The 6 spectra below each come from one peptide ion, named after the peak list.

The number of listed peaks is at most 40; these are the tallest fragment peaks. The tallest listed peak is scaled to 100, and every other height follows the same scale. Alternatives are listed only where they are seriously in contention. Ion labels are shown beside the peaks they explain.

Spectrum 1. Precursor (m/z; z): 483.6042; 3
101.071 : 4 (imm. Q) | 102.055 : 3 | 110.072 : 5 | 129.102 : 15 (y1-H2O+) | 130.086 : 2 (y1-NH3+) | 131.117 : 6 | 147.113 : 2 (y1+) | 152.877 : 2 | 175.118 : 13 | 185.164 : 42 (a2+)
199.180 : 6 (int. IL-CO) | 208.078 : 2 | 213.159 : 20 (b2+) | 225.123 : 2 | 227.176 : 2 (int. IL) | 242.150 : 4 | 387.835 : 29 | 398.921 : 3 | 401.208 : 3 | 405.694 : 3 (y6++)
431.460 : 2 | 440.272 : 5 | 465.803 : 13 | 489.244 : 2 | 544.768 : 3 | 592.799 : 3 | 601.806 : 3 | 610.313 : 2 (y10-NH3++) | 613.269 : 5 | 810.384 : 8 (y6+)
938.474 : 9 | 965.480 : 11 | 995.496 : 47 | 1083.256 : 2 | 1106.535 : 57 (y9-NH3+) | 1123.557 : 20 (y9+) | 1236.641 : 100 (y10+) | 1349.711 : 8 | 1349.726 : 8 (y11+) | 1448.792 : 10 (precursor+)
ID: VILKANQQM[+15.9949]PYK (fairly confident)
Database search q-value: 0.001 | Taxon: Homo sapiens | Observed mass: 1447.791 Da

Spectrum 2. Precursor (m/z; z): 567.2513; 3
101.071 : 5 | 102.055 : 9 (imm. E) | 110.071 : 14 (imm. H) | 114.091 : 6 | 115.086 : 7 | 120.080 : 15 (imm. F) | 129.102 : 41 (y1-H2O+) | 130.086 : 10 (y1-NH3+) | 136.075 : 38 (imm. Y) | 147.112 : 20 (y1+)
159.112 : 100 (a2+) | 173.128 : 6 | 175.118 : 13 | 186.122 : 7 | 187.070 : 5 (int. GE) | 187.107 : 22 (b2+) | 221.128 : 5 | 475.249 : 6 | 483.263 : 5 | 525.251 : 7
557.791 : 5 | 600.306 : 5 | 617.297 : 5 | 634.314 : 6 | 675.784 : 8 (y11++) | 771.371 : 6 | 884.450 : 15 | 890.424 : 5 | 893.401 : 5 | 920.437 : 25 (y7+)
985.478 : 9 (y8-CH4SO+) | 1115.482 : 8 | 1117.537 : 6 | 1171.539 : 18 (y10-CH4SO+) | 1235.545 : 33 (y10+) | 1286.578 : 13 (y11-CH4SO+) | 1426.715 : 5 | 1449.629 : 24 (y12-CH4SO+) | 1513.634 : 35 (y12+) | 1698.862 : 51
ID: SVYDGEEHGRFM[+15.9949]EK (fairly confident)
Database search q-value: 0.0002 | Taxon: Homo sapiens | Observed mass: 1698.732 Da

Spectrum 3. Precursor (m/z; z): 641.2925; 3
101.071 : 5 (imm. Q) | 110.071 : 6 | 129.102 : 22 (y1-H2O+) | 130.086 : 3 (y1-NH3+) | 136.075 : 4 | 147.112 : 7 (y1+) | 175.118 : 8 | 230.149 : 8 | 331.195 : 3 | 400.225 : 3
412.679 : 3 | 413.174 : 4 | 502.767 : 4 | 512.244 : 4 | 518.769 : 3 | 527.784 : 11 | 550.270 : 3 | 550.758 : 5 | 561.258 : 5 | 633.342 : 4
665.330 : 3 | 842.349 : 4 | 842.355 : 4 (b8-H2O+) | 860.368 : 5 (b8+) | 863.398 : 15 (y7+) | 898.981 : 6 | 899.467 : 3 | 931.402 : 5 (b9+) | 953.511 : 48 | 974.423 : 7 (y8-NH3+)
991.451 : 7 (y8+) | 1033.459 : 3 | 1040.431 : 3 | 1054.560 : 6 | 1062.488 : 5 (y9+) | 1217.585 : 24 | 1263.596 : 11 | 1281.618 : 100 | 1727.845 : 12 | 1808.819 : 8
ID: KQGEDNSTAQDTEELEK (fairly confident)
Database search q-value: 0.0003 | Taxon: Homo sapiens | Observed mass: 1920.856 Da

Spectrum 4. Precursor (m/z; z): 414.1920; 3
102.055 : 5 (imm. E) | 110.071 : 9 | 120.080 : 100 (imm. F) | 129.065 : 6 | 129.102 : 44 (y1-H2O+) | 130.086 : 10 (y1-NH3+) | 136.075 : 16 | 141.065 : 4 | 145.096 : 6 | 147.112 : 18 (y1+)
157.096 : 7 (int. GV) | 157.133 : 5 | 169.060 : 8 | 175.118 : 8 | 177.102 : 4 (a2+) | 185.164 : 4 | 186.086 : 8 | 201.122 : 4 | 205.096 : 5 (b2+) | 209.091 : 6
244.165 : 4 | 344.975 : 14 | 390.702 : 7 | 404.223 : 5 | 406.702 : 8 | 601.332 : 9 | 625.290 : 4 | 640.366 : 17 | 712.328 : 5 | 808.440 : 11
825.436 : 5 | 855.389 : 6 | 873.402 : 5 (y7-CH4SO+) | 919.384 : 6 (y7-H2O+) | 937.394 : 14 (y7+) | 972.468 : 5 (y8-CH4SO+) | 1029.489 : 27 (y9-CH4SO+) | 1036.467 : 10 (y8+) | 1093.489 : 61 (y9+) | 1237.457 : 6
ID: FGVEQDRM[+15.9949]DK (fairly confident)
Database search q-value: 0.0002 | Taxon: Homo sapiens | Observed mass: 1239.554 Da

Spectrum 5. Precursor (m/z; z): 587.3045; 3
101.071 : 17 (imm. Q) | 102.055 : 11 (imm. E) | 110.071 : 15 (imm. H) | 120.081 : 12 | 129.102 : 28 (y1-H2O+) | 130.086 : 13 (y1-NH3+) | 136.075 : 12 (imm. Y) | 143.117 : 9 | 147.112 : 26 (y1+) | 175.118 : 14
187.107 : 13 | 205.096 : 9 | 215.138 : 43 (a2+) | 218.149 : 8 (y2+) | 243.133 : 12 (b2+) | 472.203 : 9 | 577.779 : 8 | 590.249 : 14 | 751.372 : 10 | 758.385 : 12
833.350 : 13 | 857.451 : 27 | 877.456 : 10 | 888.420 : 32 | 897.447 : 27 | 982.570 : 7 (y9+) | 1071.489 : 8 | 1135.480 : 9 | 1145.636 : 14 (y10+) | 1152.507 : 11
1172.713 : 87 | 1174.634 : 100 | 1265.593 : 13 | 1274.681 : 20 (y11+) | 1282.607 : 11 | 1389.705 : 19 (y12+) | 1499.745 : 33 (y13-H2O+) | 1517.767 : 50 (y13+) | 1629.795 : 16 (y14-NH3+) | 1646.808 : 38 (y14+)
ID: LEQDEYALRSHSLAK (confident)
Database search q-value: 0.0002 | Taxon: Homo sapiens | Observed mass: 1758.892 Da

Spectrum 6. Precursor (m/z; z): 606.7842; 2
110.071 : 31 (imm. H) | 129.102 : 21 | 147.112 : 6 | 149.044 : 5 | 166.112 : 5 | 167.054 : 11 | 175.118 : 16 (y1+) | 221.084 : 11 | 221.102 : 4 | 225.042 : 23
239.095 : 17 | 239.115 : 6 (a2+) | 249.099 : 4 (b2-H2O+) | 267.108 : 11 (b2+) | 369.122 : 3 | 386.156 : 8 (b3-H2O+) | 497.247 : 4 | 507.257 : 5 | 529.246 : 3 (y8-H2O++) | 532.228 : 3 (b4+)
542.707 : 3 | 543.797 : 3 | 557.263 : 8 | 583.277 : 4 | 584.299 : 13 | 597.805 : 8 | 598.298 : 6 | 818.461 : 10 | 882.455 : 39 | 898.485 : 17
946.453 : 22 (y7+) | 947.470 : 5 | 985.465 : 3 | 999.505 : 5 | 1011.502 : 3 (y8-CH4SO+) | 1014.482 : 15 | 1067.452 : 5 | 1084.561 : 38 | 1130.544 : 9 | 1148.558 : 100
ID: HEHQVM[+15.9949]LM[+15.9949]R (fairly confident)
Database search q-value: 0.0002 | Taxon: Homo sapiens | Observed mass: 1211.554 Da

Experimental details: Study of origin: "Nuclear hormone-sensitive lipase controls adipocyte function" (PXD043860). Organism: Homo sapiens. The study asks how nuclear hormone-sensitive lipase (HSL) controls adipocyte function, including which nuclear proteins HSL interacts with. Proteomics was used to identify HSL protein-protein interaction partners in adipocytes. The enzyme used for digestion was trypsin. Analysis was carried out on Q Exactive. The software merged each recognised isotope cluster into one peak at charge 1.